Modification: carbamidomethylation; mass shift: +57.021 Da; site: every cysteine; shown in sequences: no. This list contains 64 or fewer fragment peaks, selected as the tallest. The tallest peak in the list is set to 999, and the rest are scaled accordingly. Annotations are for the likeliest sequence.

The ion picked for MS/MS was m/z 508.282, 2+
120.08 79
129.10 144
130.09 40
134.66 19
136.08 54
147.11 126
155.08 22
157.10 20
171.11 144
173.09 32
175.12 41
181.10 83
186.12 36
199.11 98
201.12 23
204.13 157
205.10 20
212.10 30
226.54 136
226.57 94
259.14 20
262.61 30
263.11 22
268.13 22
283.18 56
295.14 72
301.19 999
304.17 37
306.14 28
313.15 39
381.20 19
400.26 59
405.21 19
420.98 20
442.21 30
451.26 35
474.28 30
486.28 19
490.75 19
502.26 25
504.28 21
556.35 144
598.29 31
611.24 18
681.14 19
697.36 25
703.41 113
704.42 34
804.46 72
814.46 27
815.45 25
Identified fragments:
  147.11 y1
  204.13 y2
  301.19 y3
  400.26 y4
  556.35 y6
  703.41 y7
  804.46 y8
  451.26 y9++
  212.10 b3
  313.15 b4
  129.10 y1-H2O
  130.09 y1-NH3
  186.12 y2-H2O
  283.18 y3-H2O
  295.14 b4-H2O
  442.21 b5-H2O
  598.29 b7-H2O
  697.36 b8-H2O
  155.08 internal GP
  157.10 internal GV
  171.11 internal PT-CO
  181.10 internal PT-H2O
  199.11 internal PT
  304.17 internal FGV
  405.21 internal TFGV
  120.08 immonium F
Putative IDs:
- GGPTFGVVPGK | 0.99
Formula: C47H74N12O13
Theoretical neutral mass: 1014.5498 Da
Matched intensity: 77%
Cleavages seen: 8 of 10
Protein match: Epoxide hydrolase N-terminal domain-containing protein (FOMPIDRAFT_1165064, S8E1H1)
Location: 386-396
Order not fixed by the main ion series: G6-V7

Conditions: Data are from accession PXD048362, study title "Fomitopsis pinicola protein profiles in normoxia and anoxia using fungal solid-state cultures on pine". Species of origin: Fomitopsis pinicola. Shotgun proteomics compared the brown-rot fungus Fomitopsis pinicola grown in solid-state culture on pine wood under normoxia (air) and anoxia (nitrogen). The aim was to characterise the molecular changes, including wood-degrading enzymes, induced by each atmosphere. Digestion of the proteins employed trypsin. Mass spectrometer: Orbitrap Exploris 480.